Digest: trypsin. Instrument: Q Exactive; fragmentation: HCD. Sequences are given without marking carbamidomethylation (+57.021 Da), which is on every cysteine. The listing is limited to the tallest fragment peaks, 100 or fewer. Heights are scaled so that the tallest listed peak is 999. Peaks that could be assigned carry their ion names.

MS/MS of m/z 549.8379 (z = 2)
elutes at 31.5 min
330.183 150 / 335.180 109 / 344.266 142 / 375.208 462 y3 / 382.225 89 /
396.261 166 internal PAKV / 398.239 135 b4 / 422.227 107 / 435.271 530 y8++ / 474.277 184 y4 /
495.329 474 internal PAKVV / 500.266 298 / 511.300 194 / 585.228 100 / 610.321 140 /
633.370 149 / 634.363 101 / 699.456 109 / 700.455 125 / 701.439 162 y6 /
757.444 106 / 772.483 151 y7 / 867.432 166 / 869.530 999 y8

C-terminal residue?
K, that is, lysine.

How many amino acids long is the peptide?
10 residues in total.

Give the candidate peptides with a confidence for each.
  KTPAKVVPMK, probability 98%

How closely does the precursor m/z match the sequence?
Calculated m/z 549.8388 implies an error of -1.7 ppm.

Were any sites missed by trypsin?
2 skipped, after K1 and K5.

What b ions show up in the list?
b4.

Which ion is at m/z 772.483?
m/z 772.483 is due to y7, that is, the last 7 residues (AKVVPMK), charge 1+.